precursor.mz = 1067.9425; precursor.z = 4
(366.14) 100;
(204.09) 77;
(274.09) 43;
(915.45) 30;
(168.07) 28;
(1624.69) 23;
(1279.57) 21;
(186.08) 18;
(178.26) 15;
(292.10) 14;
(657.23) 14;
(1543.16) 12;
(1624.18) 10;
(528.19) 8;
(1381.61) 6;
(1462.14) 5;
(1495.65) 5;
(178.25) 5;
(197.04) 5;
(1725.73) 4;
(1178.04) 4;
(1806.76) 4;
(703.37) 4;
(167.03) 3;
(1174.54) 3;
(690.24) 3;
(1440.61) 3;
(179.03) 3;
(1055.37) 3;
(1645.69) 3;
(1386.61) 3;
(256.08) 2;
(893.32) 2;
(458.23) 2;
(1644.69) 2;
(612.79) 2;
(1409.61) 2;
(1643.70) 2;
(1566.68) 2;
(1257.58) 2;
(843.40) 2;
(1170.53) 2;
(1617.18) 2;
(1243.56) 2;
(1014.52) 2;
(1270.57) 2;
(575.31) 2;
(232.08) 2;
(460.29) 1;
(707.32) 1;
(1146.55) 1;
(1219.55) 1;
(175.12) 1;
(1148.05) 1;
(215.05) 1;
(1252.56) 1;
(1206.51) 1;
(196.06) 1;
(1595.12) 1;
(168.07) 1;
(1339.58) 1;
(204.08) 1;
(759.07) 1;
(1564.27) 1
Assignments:
y1	175.12
y4	460.29
y5	575.31
y6	703.37
y8	915.45
y8++	458.23
y9	1014.52
y10	1174.54
y13	1495.65
y14	1566.68
b13	1440.61
y11-CH4SO	1257.58
b8-NH3	843.40
oxonium HexNAc-2H2O	168.07
oxonium HexNAc-H2O	186.08
oxonium HexNAc	204.09
oxonium NeuAc-H2O	274.09
oxonium NeuAc	292.10
oxonium HexHexNAc	366.14
oxonium Hex2HexNAc	528.19
oxonium HexHexNAcNeuAc	657.23
Y0++	1178.04
Y1++	1279.57
Y3++	1462.14
Y4++	1543.16
Y5++	1624.18
Y5++ 13C	1624.69
Match: GLTFQQN(+1913.68)ASSM(+15.99)C(+57.02)VPDQDTAIR 90%
Mods: an N-glycan of composition HexNAc4Hex5NeuAc1 on N7, oxidation on M11 and carbamidomethylation on C12; Formula: C169H274N34O89S2; Monoisotopic mass: 4267.7401 Da; Neutral mass: 4267.741 Da; Residues the ladder does not order: G1-N7, S9-M11, P14-D15, T18-I20

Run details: This one is from Homo sapiens. Peptides were generated by digestion with trypsin. Mass spectrometer: Orbitrap Fusion Lumos. Fragmentation method: HCD.